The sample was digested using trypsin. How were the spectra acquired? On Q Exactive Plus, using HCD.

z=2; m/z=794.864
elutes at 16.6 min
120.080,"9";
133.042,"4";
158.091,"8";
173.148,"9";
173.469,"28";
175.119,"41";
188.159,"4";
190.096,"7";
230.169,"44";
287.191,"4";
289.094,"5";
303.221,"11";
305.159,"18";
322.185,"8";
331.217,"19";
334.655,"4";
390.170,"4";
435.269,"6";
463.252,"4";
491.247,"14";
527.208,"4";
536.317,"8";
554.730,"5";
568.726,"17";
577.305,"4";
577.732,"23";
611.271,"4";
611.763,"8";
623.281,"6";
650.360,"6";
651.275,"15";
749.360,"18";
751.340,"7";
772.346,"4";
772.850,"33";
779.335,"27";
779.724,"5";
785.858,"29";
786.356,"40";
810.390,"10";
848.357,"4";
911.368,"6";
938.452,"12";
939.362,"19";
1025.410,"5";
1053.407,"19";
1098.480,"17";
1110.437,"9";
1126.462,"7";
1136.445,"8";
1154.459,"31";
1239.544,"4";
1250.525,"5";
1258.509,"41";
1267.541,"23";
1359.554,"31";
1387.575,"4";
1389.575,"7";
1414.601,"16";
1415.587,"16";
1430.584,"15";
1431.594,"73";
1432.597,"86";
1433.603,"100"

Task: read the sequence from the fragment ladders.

Precursor m/z 794.864 at 2+ works out to 1587.713 Da neutral mass.

y series, C-terminal end first, starting from the mass of water plus a proton (19.018):
y1 175.119: +156.101 = R
y2 322.185: +147.066 = F
y3 435.269: +113.084 = L/I
y4 536.317: +101.048 = T
y5 650.360: +114.043 = N
y6 810.390: +160.030 = C(+57.02)
y7 938.452: +128.062 = Q
y8 1098.480: +160.028 = C(+57.02)
y9 1258.509: +160.029 = C(+57.02)
Final y -> MH+: 330.21 = T with the terminal +229.16

b ladder from the N-terminus, baseline proton = 1.007:
b1 331.217: +330.210 = T with the terminal +229.16
b2 491.247: +160.030 = C(+57.02)
b3 651.275: +160.028 = C(+57.02)
b4 779.335: +128.060 = Q
b5 939.362: +160.027 = C(+57.02)
b6 1053.407: +114.045 = N
b7 1154.459: +101.052 = T
b8 1267.541: +113.082 = L/I
b9 1414.601: +147.060 = F
Step from the last b ion to MH+ less water: 156.11 = R

matched_peptide = (tmt)-TC(cam)C(cam)QC(cam)NTLFR; calculated_mass = 1587.716 Da. The ladders do not distinguish L from I.

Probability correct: 99%
Ion assignments: whole tag = 230.169, y9 = 1258.509, y1 = 175.119, prec-NH3++ = 786.356, b7 = 1154.459, prec-H2O++ = 785.858, b4 = 779.335, b8 = 1267.541, b5 = 939.362, b1 = 331.217, b6 = 1053.407, y2-NH3 = 305.159, y8 = 1098.480, b9 = 1414.601, b3 = 651.275, b2 = 491.247, y7 = 938.452, a1 = 303.221, y6 = 810.390, imm(F) = 120.080, y1-NH3 = 158.091, y2 = 322.185, b7-H2O = 1136.445, y4 = 536.317, a7 = 1126.462, a4 = 751.340, a5 = 911.368, a3 = 623.281, y3 = 435.269, y5 = 650.360, a6 = 1025.410, internal-C(cam)Q = 289.094, imm(C(cam)) = 133.042, a8 = 1239.544, a2 = 463.252